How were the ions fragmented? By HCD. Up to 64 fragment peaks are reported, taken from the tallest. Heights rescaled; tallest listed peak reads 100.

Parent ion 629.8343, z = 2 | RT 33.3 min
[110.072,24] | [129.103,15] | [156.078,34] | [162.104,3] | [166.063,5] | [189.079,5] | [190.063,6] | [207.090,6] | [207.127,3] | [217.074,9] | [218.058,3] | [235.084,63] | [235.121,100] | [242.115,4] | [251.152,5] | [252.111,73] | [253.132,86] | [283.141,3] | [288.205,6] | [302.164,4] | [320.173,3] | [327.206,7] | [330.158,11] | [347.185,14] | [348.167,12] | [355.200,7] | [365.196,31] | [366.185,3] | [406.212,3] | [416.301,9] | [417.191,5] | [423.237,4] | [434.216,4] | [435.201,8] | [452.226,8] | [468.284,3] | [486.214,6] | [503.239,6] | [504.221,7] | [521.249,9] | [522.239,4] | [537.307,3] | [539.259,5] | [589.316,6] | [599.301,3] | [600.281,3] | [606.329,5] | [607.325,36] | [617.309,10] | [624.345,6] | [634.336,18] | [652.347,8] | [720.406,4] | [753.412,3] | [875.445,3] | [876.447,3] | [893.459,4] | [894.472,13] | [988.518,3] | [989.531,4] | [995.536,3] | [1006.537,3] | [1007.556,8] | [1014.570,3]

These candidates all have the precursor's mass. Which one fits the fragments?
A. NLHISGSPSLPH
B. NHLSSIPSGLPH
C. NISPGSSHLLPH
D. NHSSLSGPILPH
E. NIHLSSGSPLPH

Chosen: B (NHLSSIPSGLPH).

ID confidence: almost certain
Matched peaks:
- 110.072: Imm-H
- 156.078: y1
- 235.084: b2-NH3
- 235.121: y2-H2O
- 242.115: PSG internal
- 251.152: HL internal
- 252.111: b2
- 253.132: y2
- 347.185: b3-H2O
- 348.167: b3-NH3
- 355.200: IPSG internal
- 365.196: b3
- 423.237: y4
- 434.216: b4-H2O
- 435.201: b4-NH3
- 452.226: b4
- 521.249: b5-H2O
- 522.239: b5-NH3
- 539.259: b5
- 589.316: y6-H2O
- 607.325: y6
- 634.336: b6-H2O
- 652.347: b6
- 720.406: y7
- 875.445: b9-H2O
- 876.447: b9-H2O 13C
- 893.459: b9
- 894.472: y9
- 988.518: b10-H2O
- 1006.537: b10
- 1007.556: y10